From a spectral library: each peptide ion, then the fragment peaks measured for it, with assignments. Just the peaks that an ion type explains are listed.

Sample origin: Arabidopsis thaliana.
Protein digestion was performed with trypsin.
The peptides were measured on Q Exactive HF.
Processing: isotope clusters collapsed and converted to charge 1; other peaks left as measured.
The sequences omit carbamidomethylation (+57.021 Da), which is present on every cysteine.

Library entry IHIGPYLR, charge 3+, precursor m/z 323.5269
70.066; 60.5 = immonium P
86.097; 100.0 = immonium L/I
110.071; 8.8 = immonium H
136.076; 30.8 = immonium Y
158.092; 3.8 = y(1)-NH3
175.119; 31.2 = y(1)
223.155; 5.5 = a(2)
251.150; 35.0 = b(2)
271.174; 6.3 = y(2)-NH3
274.663; 7.6 = y(4) 2+
288.201; 55.8 = y(2)
364.234; 3.6 = b(3)
421.255; 40.7 = b(4)
451.266; 42.2 = y(3)
605.339; 3.8 = y(5)
Estimated probability: 99%

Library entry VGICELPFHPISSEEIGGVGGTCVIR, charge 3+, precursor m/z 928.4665
290.080; 9.4 = int. CE
382.187; 9.4 = int. PFH
403.165; 11.5 = int. ICE
559.254; 11.7 = b(5)
644.345; 5.9 = a(6)
672.338; 12.9 = b(6)
705.374; 13.6 = y(6)
762.392; 72.2 = y(7)
861.461; 11.7 = y(8)
918.483; 34.8 = y(9)
975.503; 100.0 = y(10)
1053.522; 9.6 = b(9)
1088.588; 20.8 = y(11)
1177.598; 5.8 = y(22) 2+
1217.629; 9.4 = y(12)
1520.738; 9.8 = y(15)
1695.806; 33.9 = b(15)
1730.874; 34.0 = y(17)
1849.923; 6.4 = y(18)-H2O
1867.929; 14.1 = y(18)
2112.052; 63.3 = y(20)
2225.140; 23.0 = y(21)
2336.157; 6.1 = y(22)-H2O
2514.210; 44.2 = y(23)
2684.314; 11.6 = y(25)
Estimated probability: 99%

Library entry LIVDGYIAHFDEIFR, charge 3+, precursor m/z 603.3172
136.076; 14.9 = immonium Y
175.119; 7.9 = y(1)
187.107; 3.4 = int. VD-CO
193.096; 3.3 = int. GY-CO
199.180; 97.4 = a(2)
209.103; 3.3 = int. AH
215.103; 4.8 = int. VD
221.091; 3.1 = int. GY
227.175; 37.8 = b(2)
272.123; 11.4 = int. VDG
322.188; 4.4 = y(2)
334.175; 4.0 = int. GYI
336.118; 13.8 = int. DGY
435.185; 10.3 = int. VDGY
435.268; 5.1 = y(3)
449.202; 6.9 = int. DGYI
564.312; 11.5 = y(4)
679.340; 12.9 = y(5)
826.407; 31.3 = y(6)
963.467; 70.5 = y(7)
1034.502; 74.3 = y(8)
1147.587; 35.0 = y(9)
1310.642; 7.1 = y(10)
1367.670; 47.2 = y(11)
1482.696; 57.2 = y(12)
1563.748; 6.2 = y(13)-H2O
1581.767; 100.0 = y(13)
1694.839; 8.2 = y(14)
Estimated probability: 99%

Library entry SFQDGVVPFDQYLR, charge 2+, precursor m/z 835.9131
120.081; 3.3 = immonium F
175.119; 3.6 = y(1)
207.113; 13.0 = a(2)
235.107; 6.8 = b(2)
244.093; 7.4 = int. QD
272.124; 4.5 = int. DGV
276.134; 3.1 = int. FQ
301.114; 3.3 = int. QDG
363.165; 4.2 = b(3)
400.181; 4.3 = int. QDGV
478.192; 3.6 = b(4)
488.211; 2.7 = int. PFDQ
517.200; 5.8 = b(5)-H2O
535.214; 4.0 = b(5)
579.324; 10.1 = y(4)
606.287; 5.8 = a(6)
616.268; 6.5 = b(6)-H2O
634.283; 8.2 = b(6)
938.473; 100.0 = y(7)
1037.540; 43.2 = y(8)
1136.609; 6.1 = y(9)
1193.628; 15.8 = y(10)
1308.653; 16.3 = y(11)
1418.703; 4.2 = y(12)-H2O
Estimated probability: 99%